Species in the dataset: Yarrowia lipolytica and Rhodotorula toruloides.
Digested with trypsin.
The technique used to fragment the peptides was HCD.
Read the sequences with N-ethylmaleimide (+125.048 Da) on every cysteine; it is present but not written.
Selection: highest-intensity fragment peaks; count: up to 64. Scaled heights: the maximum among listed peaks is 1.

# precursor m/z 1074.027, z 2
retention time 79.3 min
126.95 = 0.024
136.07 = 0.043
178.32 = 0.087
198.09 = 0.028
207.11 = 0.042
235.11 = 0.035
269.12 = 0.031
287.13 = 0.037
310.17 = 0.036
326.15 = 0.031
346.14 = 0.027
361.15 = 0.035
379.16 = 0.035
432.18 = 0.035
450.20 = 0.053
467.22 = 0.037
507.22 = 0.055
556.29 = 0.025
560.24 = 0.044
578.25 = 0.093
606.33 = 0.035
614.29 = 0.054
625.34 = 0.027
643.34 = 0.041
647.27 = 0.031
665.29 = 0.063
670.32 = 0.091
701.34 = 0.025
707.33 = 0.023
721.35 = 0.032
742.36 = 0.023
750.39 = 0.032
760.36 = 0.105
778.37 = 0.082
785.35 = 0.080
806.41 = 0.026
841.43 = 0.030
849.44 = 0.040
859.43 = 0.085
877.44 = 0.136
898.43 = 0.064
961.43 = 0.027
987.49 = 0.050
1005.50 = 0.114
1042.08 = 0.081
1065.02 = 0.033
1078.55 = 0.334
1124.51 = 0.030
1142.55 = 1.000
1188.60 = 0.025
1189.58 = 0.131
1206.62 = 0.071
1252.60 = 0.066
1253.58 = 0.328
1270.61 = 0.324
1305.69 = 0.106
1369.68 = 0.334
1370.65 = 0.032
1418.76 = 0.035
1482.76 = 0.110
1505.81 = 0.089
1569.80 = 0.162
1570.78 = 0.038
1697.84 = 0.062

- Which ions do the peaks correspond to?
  [(136.07, "imm Y"), (207.11, "a2"), (235.11, "b2"), (269.12, "internal SAQ-H2O"), (287.13, "internal SAQ"), (310.17, "y2"), (361.15, "b4-H2O"), (379.16, "b4"), (432.18, "b5-H2O"), (450.20, "b5"), (560.24, "b6-H2O"), (578.25, "b6"), (647.27, "b7-H2O"), (665.29, "b7"), (670.32, "y5"), (721.35, "y6-CH4SO"), (760.36, "b8-H2O"), (778.37, "b8"), (785.35, "y6"), (849.44, "y14++"), (859.43, "b9-H2O"), (877.44, "b9"), (898.43, "y7"), (987.49, "b10-H2O"), (1005.50, "b10"), (1065.02, "precursor-H2O++"), (1078.55, "y9-CH4SO"), (1142.55, "y9"), (1206.62, "y10-CH4SO"), (1252.60, "y10-H2O"), (1253.58, "y10-NH3"), (1270.61, "y10"), (1369.68, "y11"), (1418.76, "y12-CH4SO"), (1482.76, "y12"), (1569.80, "y13"), (1697.84, "y14")]

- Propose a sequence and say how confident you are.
  1) AYGSAQSLVQPFLDNM(+15.99)VYK - 99%

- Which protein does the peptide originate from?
  BY PROTMAP: gi|342319050|gb|EGU11002.1| Proteasome subunit beta type [Rhodotorula glutinis ATCC 204091] (FGENESH: predicted gene_14.35, A0A0K3CLU0, Rhodotorula toruloides), residues 150 to 168; it is shared, with other genes numbering 2.

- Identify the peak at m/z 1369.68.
  That peak, m/z 1369.68, is y11: the last 11 residues (VQPFLDNMVYK), charge 1+.

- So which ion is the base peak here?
  The signal at m/z 1142.55 is annotated y9: the last 9 residues (PFLDNMVYK), charge 1+.